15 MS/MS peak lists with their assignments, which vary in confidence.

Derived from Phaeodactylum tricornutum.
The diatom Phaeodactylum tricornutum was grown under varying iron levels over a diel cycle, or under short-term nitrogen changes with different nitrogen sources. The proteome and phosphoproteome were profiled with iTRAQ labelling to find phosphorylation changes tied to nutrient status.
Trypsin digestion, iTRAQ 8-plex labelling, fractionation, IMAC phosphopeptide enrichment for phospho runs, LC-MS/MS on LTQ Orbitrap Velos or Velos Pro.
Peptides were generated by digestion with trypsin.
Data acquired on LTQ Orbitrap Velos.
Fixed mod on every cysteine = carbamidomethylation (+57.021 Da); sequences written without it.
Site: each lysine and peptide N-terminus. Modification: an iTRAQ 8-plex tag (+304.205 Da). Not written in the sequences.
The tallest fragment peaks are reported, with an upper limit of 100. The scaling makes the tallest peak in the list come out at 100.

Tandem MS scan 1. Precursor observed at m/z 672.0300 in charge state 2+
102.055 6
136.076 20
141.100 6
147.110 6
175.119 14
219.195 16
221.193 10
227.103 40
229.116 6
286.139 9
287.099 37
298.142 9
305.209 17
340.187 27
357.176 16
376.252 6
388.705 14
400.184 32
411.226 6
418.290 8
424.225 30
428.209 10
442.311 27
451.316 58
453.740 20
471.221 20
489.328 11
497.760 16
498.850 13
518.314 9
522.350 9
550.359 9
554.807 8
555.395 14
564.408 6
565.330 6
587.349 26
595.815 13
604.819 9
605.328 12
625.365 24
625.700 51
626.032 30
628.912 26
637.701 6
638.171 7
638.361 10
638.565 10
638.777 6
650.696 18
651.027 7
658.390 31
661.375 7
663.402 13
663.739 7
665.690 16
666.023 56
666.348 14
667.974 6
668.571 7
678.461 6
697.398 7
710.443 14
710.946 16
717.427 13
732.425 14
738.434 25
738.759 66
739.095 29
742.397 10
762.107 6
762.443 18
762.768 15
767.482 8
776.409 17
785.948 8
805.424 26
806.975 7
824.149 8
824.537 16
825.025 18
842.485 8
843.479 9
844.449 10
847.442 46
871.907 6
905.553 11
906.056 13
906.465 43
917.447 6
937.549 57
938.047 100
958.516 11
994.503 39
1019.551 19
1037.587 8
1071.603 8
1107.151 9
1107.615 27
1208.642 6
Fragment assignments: -
Likeliest peptide: unknown

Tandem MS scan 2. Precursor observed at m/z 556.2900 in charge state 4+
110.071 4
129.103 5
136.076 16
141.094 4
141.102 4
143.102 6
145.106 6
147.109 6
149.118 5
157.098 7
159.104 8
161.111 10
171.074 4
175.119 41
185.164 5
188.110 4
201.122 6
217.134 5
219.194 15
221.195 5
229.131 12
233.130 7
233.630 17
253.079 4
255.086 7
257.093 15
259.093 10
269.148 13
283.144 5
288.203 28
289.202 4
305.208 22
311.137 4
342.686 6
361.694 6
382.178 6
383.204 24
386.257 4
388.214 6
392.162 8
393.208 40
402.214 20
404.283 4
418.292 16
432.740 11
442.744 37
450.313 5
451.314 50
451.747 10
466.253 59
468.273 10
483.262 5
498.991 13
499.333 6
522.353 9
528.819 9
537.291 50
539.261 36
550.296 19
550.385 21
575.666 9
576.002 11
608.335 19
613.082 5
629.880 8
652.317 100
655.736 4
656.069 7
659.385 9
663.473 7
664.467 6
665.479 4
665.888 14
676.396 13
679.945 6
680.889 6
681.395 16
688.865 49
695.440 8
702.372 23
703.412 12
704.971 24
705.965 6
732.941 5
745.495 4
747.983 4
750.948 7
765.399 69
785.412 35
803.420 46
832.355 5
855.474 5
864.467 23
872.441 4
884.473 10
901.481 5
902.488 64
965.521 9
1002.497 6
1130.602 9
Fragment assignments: -
Likeliest peptide: none found

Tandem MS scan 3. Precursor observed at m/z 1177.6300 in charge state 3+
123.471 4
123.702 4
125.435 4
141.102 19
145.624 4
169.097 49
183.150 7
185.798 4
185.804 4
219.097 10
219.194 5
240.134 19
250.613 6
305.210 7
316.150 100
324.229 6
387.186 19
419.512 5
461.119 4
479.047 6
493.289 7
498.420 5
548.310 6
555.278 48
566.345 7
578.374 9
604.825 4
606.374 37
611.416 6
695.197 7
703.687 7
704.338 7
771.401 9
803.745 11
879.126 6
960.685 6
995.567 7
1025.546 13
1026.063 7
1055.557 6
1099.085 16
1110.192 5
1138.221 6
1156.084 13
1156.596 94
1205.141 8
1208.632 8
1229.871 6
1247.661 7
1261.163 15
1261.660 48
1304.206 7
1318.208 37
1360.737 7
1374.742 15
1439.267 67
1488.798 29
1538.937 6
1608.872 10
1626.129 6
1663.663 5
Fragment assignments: PA-CO internal (141.102) | PA internal (169.097) | y2 (219.097) | PAA internal (240.134) | whole tag (305.210) | y3 (316.150) | PII internal (324.229) | y4 (387.186) | b2 (493.289) | y6 (555.278) | a3 (578.374) | b3 (606.374) | b13(2+) (1025.546) | b14(2+) (1099.085) | b15(2+) (1156.596) | b17(2+) (1261.660) | b18(2+) (1318.208) | b19(2+) (1374.742) | b20(2+) (1439.267) | b21(2+) (1488.798)
Likeliest peptide: TSLPEYGSSIYDKFDPIILEVPAAPAE
Estimated confidence: 0.99
Alternatives: none

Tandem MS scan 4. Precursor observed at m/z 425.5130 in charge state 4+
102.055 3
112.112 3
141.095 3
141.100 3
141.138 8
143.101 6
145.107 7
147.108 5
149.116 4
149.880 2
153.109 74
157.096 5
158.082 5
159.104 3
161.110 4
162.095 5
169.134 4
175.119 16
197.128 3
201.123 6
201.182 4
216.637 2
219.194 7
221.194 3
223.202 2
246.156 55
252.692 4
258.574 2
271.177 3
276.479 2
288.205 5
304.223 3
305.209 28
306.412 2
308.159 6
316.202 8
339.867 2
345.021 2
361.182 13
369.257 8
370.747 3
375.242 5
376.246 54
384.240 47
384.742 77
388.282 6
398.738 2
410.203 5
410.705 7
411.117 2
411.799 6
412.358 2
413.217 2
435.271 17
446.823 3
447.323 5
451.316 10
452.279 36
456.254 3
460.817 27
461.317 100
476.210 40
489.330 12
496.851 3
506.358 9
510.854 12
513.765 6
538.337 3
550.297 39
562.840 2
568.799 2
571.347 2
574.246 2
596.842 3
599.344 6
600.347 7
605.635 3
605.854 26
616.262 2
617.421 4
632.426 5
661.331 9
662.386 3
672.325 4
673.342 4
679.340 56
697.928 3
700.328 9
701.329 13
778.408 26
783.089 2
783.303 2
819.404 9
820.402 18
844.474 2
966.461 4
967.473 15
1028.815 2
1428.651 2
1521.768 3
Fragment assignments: immonium E (102.055) | y1 (175.119) | y2-NH3 (271.177) | y2 (288.205) | b1 (376.246) | y3 (435.271) | b3(2+) (461.317) | b2 (489.330) | b4(2+) (510.854) | y4 (550.297) | y7(2+) (605.854) | y5-H2O (661.331) | y5 (679.340) | y6 (778.408)
Likeliest peptide: AIKVEDFLR
Estimated confidence: 0.99
Alternatives: none

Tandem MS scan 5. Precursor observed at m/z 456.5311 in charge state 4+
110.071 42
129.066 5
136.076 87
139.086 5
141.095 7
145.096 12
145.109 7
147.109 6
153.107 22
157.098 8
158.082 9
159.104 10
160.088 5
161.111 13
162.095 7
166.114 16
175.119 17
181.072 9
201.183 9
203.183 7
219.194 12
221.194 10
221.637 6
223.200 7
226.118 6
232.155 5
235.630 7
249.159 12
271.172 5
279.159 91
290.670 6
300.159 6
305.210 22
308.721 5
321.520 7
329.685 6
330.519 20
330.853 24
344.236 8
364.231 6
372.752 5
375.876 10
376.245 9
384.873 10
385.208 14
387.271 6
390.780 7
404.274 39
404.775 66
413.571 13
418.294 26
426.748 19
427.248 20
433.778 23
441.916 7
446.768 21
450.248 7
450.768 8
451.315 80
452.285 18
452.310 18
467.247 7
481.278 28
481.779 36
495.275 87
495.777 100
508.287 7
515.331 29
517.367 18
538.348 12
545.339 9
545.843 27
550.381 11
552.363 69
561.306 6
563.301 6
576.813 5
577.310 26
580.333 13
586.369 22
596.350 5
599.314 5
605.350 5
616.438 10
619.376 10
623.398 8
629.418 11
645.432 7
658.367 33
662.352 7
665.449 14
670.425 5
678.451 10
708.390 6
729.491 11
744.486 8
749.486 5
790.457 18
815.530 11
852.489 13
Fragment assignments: y1 (175.119) | y2-NH3 (271.172) | whole tag (305.210) | b1 (376.245) | y3 (387.271) | b2(2+) (404.775) | p-NH3(4+) (452.285) | y10(2+) (508.287) | y5 (515.331) | b5(2+) (545.843) | y6 (586.369) | b6(2+) (619.376) | y8 (790.457)
Likeliest peptide: AKPQGFAGAVLR
Estimated confidence: 0.80
Alternatives: something unlisted 0.20

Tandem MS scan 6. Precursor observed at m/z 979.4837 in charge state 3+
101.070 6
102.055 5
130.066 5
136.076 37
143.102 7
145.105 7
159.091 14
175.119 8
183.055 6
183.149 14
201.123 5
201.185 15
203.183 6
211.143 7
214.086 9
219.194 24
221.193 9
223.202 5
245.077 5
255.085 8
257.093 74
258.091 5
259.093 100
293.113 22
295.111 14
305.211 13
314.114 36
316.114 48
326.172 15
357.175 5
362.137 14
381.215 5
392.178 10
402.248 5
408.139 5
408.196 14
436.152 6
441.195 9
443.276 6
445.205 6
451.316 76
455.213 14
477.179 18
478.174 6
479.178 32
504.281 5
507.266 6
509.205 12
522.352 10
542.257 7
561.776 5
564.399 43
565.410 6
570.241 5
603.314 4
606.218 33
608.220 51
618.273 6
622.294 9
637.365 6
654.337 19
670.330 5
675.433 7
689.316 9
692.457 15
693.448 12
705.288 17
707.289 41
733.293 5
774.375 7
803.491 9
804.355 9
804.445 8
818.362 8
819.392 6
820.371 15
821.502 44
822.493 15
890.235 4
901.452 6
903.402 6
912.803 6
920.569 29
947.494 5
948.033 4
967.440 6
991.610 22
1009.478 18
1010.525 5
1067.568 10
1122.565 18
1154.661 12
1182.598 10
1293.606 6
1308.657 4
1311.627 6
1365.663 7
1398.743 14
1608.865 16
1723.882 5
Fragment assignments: immonium E (102.055) | immonium W (159.091) | whole tag (305.211) | y1 (451.316) | y2 (522.352) | b3 (654.337) | b6 (1009.478) | y7 (1067.568) | b7 (1122.565) | y8 (1182.598) | y9-H2O (1293.606) | b8 (1308.657) | y9 (1311.627) | b9 (1365.663)
Likeliest peptide: SFDPEEIWGFLEDGPFEDAK
Estimated confidence: 0.90
Alternatives: none

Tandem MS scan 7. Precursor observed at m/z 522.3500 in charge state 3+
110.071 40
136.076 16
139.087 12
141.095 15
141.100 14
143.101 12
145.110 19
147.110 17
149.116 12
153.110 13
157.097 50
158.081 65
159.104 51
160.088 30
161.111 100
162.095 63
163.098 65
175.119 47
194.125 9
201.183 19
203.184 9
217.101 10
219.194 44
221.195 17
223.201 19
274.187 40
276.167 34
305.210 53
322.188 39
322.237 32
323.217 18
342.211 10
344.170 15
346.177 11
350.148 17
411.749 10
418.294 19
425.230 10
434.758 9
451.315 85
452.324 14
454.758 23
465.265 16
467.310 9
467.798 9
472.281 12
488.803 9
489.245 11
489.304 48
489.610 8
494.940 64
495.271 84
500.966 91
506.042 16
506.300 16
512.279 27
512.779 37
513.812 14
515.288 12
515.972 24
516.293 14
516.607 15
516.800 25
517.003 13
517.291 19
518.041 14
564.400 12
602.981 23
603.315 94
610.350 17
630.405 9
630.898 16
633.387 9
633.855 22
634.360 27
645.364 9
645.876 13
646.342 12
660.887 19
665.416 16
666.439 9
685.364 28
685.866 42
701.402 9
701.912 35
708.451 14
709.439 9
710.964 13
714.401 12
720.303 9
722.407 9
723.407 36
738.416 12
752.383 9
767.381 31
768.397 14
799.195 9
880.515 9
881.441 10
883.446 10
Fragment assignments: -
Likeliest peptide: none found

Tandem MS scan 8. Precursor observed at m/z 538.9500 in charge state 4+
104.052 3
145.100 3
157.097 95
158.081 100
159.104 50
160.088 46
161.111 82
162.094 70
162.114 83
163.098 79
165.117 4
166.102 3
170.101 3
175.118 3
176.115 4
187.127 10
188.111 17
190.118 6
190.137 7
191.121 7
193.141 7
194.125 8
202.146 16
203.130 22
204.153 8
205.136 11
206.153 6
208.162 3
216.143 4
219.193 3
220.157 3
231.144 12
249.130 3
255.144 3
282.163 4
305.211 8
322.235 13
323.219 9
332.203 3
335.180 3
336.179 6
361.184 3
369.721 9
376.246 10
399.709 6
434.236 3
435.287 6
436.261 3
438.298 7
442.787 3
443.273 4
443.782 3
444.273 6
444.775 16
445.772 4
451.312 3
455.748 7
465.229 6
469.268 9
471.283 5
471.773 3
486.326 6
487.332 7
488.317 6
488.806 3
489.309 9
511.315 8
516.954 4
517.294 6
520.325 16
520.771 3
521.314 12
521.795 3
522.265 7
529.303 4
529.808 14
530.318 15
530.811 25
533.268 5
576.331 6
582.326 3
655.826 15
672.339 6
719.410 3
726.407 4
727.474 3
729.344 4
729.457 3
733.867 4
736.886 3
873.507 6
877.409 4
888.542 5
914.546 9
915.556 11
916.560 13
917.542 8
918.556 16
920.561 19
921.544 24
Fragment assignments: -
Likeliest peptide: unassigned

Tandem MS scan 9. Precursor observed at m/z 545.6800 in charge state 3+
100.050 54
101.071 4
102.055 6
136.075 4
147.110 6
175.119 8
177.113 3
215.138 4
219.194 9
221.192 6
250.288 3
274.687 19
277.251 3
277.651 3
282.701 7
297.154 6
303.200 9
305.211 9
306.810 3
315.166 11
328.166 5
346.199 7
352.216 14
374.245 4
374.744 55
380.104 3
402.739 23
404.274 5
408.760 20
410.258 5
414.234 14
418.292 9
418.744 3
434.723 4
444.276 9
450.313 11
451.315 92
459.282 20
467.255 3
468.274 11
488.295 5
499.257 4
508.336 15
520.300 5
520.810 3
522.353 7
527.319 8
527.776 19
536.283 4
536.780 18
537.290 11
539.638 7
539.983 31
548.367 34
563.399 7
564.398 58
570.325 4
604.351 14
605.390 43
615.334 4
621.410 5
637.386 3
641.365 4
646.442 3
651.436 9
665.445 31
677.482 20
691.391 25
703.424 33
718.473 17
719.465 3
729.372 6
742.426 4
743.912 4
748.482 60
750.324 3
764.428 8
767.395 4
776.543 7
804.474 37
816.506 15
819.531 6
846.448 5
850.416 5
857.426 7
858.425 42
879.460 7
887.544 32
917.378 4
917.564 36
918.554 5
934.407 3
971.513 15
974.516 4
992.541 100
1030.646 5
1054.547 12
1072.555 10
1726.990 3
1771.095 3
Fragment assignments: immonium E (102.055) | y2(2+) (282.701) | whole tag (305.211) | y4(2+) (374.744) | b1 (404.274) | y5(2+) (410.258) | y1 (451.315) | y2 (564.398) | b3 (604.351) | y3 (651.436) | b4 (703.424) | y4 (748.482) | b5 (816.506) | b6 (887.544)
Likeliest peptide: VAEVLAPSLK
Estimated confidence: 0.98
Alternatives: none

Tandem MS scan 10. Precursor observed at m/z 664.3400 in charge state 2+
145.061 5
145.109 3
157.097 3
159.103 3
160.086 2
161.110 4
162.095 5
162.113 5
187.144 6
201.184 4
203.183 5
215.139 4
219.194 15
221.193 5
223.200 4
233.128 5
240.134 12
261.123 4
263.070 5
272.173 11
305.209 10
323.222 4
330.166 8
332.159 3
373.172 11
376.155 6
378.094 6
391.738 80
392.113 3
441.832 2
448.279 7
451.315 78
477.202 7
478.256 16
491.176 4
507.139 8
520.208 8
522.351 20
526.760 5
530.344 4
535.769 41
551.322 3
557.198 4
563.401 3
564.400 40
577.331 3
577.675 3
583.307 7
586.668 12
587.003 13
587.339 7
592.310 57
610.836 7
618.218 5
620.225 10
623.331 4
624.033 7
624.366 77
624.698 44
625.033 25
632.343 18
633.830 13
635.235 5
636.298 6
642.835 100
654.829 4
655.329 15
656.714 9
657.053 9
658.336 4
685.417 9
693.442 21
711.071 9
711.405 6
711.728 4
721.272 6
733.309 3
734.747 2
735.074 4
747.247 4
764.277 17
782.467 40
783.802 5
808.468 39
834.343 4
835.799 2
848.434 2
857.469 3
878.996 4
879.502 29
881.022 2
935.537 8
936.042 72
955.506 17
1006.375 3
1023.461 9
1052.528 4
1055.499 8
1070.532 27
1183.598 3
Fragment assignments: -
Likeliest peptide: not identified

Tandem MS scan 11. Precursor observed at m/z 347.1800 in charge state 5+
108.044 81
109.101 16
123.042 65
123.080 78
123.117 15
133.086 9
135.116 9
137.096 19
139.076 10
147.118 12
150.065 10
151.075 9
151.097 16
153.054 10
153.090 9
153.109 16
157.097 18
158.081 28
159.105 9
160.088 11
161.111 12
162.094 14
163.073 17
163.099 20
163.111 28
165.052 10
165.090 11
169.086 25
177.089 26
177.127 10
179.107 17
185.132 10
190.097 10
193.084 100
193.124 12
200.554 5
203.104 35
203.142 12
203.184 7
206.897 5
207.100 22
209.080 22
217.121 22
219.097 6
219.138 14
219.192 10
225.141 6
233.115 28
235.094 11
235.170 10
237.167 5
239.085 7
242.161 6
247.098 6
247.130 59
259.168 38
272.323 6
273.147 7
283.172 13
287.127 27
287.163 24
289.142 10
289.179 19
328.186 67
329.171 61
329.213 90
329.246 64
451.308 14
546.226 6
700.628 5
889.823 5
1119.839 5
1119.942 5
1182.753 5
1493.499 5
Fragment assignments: -
Likeliest peptide: no reliable match

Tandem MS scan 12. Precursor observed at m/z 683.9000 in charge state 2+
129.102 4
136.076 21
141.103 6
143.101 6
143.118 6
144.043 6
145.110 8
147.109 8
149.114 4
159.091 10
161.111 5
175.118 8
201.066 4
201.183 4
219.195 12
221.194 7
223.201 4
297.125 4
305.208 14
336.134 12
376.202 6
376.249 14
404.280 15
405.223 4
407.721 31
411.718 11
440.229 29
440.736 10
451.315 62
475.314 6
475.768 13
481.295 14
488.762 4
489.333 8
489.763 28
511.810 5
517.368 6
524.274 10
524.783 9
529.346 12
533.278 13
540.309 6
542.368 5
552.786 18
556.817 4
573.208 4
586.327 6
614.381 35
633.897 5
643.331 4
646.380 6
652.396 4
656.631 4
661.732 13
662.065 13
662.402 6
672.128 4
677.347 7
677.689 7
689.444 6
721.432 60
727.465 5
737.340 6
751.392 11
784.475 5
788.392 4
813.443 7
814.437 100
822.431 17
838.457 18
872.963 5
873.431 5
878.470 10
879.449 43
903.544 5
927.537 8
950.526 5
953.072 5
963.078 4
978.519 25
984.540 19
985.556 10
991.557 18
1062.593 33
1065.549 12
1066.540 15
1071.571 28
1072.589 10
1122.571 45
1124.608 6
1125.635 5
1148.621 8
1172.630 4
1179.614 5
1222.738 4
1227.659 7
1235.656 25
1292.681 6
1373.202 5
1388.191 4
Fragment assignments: immonium Y (136.076) | y1 (175.118) | b1 (376.249) | b2 (489.333) | y4 (529.346) | b3 (652.396) | b5 (838.457) | y7 (878.470) | y8 (991.557)
Likeliest peptide: ALYADQILR
Estimated confidence: 0.55
Alternatives: something unlisted 0.45

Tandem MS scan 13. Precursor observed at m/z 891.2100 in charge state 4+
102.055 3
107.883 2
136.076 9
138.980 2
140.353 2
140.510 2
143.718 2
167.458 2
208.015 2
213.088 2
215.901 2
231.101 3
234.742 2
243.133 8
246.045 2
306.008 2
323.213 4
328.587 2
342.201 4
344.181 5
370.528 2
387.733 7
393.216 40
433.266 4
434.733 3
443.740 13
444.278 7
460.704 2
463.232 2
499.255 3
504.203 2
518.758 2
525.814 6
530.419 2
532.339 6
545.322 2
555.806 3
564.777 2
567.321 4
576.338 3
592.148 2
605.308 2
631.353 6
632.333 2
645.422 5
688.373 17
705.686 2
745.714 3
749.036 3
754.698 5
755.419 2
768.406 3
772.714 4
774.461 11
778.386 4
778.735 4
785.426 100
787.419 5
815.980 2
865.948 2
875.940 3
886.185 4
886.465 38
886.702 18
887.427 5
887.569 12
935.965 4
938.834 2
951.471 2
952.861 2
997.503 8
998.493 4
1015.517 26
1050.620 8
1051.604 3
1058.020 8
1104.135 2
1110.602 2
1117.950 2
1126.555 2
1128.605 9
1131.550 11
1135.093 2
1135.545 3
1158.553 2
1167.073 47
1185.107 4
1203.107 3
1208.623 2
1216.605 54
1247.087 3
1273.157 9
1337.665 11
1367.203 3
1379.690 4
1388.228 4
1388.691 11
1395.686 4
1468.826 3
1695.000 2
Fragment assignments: -
Likeliest peptide: unidentified

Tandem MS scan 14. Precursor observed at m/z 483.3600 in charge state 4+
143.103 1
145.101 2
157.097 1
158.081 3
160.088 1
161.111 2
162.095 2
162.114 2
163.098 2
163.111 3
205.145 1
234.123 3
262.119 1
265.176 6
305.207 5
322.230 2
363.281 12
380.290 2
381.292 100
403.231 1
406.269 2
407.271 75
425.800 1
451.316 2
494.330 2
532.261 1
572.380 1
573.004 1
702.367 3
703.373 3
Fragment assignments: -
Likeliest peptide: no peptide assigned

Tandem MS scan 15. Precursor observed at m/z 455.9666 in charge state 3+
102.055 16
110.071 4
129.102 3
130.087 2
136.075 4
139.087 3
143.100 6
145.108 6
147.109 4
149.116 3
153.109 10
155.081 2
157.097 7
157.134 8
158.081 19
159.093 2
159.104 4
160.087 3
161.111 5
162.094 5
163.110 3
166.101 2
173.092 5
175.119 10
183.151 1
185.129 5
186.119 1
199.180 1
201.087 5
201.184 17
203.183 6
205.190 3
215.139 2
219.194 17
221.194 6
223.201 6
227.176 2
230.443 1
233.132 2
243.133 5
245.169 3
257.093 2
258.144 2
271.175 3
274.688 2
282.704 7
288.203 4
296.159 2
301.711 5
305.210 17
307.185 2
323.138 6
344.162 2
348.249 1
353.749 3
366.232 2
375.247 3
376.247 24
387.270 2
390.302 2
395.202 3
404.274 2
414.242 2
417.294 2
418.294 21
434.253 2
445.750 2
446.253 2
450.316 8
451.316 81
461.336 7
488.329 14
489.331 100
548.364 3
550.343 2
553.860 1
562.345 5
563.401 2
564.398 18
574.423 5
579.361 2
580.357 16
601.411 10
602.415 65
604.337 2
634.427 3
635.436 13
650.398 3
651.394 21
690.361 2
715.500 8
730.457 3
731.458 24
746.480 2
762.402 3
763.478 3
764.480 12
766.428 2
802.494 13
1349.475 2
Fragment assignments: immonium E (102.055) | AI-CO internal (157.134) | AE-CO internal (173.092) | AI internal (185.129) | IL-CO internal (199.180) | AE internal (201.087) | IL internal (227.176) | whole tag (305.210) | a1 (390.302) | b1 (418.294) | y1 (451.316) | a2 (461.336) | b2 (489.331) | y2-H2O (562.345) | a3 (574.423) | y2 (580.357) | b3 (602.415) | y3 (651.394) | b4 (715.500) | y4 (764.480)
Likeliest peptide: IAILAEK
Estimated confidence: 0.95
Alternatives: none